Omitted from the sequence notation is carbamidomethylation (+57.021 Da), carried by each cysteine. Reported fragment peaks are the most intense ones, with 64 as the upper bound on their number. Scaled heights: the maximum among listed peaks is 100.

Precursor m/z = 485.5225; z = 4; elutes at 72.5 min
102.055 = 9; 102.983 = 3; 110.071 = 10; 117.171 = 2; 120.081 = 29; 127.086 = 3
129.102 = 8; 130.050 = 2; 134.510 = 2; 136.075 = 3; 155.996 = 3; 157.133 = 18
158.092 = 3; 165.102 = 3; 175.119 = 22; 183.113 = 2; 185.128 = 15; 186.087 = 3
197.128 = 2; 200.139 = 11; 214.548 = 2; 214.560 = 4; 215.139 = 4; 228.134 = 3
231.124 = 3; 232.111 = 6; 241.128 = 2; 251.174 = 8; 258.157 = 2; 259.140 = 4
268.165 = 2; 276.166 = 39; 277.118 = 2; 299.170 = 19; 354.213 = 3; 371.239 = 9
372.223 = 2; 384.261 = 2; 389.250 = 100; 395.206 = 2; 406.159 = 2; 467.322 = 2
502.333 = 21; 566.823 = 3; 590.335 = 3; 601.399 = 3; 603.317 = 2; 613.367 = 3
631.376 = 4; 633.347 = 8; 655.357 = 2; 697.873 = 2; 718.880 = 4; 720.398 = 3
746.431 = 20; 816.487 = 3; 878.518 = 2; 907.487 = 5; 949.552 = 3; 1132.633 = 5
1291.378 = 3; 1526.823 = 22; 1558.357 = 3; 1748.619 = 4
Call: LANLSK(ac)HPKFEEILTR picked at isotope +1
Probability: 0.98
Competing matches: none
Annotation:
102.055 = 9 "immonium E"; 102.983 = 3 "n/a"; 110.071 = 10 "immonium H"; 117.171 = 2 "n/a"; 120.081 = 29 "immonium F"; 127.086 = 3 "n/a"
129.102 = 8 "n/a"; 130.050 = 2 "n/a"; 134.510 = 2 "n/a"; 136.075 = 3 "n/a"; 155.996 = 3 "n/a"; 157.133 = 18 "a2"
158.092 = 3 "y1-NH3"; 165.102 = 3 "n/a"; 175.119 = 22 "y1"; 183.113 = 2 "n/a"; 185.128 = 15 "b2"; 186.087 = 3 "int. AN"
197.128 = 2 "int. LT-H2O"; 200.139 = 11 "int. NL-CO"; 214.548 = 2 "n/a"; 214.560 = 4 "n/a"; 215.139 = 4 "int. LT"; 228.134 = 3 "int. NL"
231.124 = 3 "n/a"; 232.111 = 6 "n/a"; 241.128 = 2 "n/a"; 251.174 = 8 "n/a"; 258.157 = 2 "y2-H2O"; 259.140 = 4 "y2-NH3"
268.165 = 2 "n/a"; 276.166 = 39 "y2"; 277.118 = 2 "int. FE"; 299.170 = 19 "b3"; 354.213 = 3 "n/a"; 371.239 = 9 "y3-H2O"
372.223 = 2 "y3-NH3"; 384.261 = 2 "n/a"; 389.250 = 100 "y3"; 395.206 = 2 "int. SK(ac)H"; 406.159 = 2 "int. FEE"; 467.322 = 2 "n/a"
502.333 = 21 "y4"; 566.823 = 3 "y9(2+)"; 590.335 = 3 "n/a"; 601.399 = 3 "n/a"; 603.317 = 2 "n/a"; 613.367 = 3 "y5-H2O"
631.376 = 4 "y5"; 633.347 = 8 "n/a"; 655.357 = 2 "n/a"; 697.873 = 2 "n/a"; 718.880 = 4 "b12(2+)"; 720.398 = 3 "y11(2+)"
746.431 = 20 "n/a"; 816.487 = 3 "n/a"; 878.518 = 2 "n/a"; 907.487 = 5 "y7"; 949.552 = 3 "n/a"; 1132.633 = 5 "y9"
1291.378 = 3 "n/a"; 1526.823 = 22 "y12"; 1558.357 = 3 "n/a"; 1748.619 = 4 "n/a"

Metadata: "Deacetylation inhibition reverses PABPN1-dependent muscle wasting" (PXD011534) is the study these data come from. Material from Mus musculus was analysed. Digestion of the proteins employed trypsin. Run on Q Exactive.